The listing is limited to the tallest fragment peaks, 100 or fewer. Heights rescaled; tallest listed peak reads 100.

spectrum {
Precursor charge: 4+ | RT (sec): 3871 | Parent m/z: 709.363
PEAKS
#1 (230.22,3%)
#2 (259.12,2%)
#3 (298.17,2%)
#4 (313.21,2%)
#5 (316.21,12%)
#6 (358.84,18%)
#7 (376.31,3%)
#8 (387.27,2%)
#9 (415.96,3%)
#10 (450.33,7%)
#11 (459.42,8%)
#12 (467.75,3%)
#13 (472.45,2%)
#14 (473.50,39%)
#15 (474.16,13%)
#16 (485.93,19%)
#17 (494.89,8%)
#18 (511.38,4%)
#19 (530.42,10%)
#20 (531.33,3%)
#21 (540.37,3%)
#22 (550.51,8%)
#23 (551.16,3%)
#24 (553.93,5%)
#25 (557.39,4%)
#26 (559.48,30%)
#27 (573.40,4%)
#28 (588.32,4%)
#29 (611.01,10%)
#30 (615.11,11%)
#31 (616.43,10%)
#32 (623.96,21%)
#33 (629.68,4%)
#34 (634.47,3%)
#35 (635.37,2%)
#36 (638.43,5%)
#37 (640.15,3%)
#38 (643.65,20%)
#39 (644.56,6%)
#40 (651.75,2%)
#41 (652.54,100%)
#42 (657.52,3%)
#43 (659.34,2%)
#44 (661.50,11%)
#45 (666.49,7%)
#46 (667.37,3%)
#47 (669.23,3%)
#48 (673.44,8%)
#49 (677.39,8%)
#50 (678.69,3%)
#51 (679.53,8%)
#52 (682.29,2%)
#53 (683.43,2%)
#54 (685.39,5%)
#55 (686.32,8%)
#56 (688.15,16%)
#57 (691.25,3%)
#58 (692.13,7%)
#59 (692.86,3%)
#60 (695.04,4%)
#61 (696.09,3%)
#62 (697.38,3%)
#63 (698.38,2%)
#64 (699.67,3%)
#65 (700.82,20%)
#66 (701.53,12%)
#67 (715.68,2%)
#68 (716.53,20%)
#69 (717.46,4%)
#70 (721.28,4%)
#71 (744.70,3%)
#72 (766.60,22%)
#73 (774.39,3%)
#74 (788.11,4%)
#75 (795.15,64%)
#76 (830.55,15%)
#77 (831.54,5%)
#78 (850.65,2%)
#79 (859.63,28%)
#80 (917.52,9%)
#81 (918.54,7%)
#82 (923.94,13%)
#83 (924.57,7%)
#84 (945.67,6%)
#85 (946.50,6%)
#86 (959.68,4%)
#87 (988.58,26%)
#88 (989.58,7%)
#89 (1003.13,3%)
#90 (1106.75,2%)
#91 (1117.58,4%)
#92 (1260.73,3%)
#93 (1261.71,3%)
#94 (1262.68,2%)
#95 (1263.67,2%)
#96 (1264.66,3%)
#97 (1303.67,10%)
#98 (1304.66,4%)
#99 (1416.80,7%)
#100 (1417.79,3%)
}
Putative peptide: [TMT6plex]-ATQWNSAEEGLPTNSTSDSRPK[TMT6plex]
Probability: 98%
Theoretical neutral mass: 2833.4248 Da; Backbone bonds with an ion: 12 of 21; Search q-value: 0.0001; Residues whose order the peaks leave open: A1-Q3, W4-N5, T13-N14, S15-R20
Interpreted peaks: 652.54 [b10^2]; 795.15 [y13^2]; 473.50 [y2]; 559.48 [b8^2]; 859.63 [y14^2]; 988.58 [b7]; 766.60 [y12^2]; 623.96 [b9^2]; 716.53 [y4 or b4]; 358.84 [y4^2 or b4^2]; 830.55 [b5]; 923.94 [y15^2]; 661.50 [y10^2]; 1303.67 [b10]; 530.42 [b3]; 616.43 [y15^3]; 917.52 [b6]; 494.89 [b7^2]; 459.42 [b6^2]; 1416.80 [b11]; 989.58 [b7 isotope]; 553.93 [y8^2]; 1117.58 [b8]; 1304.66 [b10 isotope]; 376.31 [y1]; 1417.79 [b11 isotope]; 531.33 [b3 isotope]; 1106.75 [y8]

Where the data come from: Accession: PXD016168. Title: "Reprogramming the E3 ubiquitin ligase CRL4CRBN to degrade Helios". This one is from Homo sapiens. Recorded for this sample: run type: fraction series; strain: Jurkat; material: cells; health: T-cell acute lymphoblastic leukemia cell line; time: 4 hours; tmt channels: vehicle (DMSO) x3, ALV1 1 µM, ALV2 1 µM; fraction: 21. Proteolytic enzyme: trypsin. Instrument and fragmentation method: Orbitrap Fusion Lumos, CID. MS2 resolution: low (0.5 m/z tolerance).